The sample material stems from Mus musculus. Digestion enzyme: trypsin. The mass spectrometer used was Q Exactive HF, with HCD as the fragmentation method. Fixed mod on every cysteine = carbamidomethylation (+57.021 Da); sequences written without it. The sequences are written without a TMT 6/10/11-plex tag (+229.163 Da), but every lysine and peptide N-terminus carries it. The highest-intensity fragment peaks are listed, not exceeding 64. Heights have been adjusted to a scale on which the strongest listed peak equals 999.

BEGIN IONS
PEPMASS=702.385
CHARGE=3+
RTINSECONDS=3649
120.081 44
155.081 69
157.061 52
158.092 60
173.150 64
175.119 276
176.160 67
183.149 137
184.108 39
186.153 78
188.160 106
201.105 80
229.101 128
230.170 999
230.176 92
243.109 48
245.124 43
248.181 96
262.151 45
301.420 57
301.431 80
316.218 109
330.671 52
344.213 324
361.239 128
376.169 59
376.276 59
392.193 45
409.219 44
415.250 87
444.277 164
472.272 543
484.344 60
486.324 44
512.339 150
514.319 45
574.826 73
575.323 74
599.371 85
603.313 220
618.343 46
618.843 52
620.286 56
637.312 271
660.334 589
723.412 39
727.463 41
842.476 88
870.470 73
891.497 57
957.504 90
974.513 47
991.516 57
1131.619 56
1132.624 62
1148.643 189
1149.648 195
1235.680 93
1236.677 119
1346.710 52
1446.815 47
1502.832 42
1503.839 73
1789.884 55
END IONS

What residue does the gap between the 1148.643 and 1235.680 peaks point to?
The two peaks differ by 87.037; this matches serine (S), residue mass 87.032.

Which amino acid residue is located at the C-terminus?
R = arginine.

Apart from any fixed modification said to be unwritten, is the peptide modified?
No modifications to list.

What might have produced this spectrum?
NQMGPISPGKPMFSR
How sure: confident

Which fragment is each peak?
tag ion	230.170
b4	660.334
b2	472.272
b1	344.213
y1	175.119
y5	637.312
b3	603.313
y8 isotope	1149.648
y8	1148.643
a2	444.277
PGK internal	512.339
PM internal	229.101
y9 isotope	1236.677
a1	316.218
y9	1235.680
b7	957.504
a6	842.476
SPGK internal	599.371
PM-CO internal	201.105
a3	575.323
y8++	574.826
y12 isotope	1503.839
b6	870.470
GP internal	155.081
y8-NH3 isotope	1132.624
y1-NH3	158.092
PMF internal	376.169
y8-NH3	1131.619
y5-NH3	620.286
y9++ isotope	618.843
y9++	618.343
y2	262.151
y3-NH3	392.193
imm F	120.081
y3	409.219
y2-NH3	245.124
y12	1502.832
y11++	723.412

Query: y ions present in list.
y1, y2, y3, y5, y8, y9, y11 and y12.

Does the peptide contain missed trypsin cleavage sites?
Zero.